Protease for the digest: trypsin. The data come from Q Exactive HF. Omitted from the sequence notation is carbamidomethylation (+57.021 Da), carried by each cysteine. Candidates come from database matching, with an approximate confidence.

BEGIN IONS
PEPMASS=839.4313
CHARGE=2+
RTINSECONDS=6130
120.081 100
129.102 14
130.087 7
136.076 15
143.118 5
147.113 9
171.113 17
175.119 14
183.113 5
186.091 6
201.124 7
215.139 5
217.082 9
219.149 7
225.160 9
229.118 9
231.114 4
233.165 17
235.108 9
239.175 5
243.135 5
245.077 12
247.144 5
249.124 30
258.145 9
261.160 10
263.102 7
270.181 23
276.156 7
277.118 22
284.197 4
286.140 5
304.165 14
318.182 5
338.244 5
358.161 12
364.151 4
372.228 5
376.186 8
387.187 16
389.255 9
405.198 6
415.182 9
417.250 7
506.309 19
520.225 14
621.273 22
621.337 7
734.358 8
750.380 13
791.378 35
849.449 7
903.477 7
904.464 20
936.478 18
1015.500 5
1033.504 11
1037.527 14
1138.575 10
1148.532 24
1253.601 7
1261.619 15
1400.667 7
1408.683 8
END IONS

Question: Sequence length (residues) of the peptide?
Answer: It has 15 residues.

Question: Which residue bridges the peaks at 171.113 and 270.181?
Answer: The gap amounts to 99.068; the matching residue is valine (V) at residue mass 99.068.

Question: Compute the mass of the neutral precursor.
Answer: First m/z − 1.00728, then × 2: 1676.848 Da.

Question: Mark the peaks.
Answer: 147.11 y1 +K, 276.16 y2 +E, 405.20 y3 +E, 520.23 y4 +D, 621.27 y5 +T, 734.36 y6 +L, 791.38 y7 +G, 904.46 y8 +L, 1033.50 y9 +E, 1148.53 y10 +D, 1261.62 y11 +L, 1408.68 y12 +F, 171.11 b2 +LG, 270.18 b3 +V, 417.25 b4 +F, 129.10 y1-18, 130.09 y1-17, 258.15 y2-18, 387.19 y3-18, 1015.50 y9-18, 143.12 a2, 389.26 a4, 201.12 internal LD-28, 215.14 internal LT, 217.08 internal TD, 219.15 internal VF-28, 229.12 internal LD, 233.17 internal FL-28, 243.14 internal EL, 245.08 internal DE, 247.14 internal VF, 261.16 internal FL, 284.20 internal LGL, 304.17 internal GVF, 358.16 internal LDE, 376.19 internal FLD, 415.18 internal DELG, 120.08 Imm-F

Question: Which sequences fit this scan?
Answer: LGVFLDELGLTDEEK
How sure: 99%
Further peaks fit a co-eluting peptide: FEFDTTSVEDFIAR, charge 2, m/z 838.89; its peaks: 175.12 y1, 277.12 b2, 506.31 y4, 621.34 y5, 750.38 y6, 849.45 y7, 936.48 y8, 1037.53 y9, 1138.58 y10, 1253.60 y11, 1400.67 y12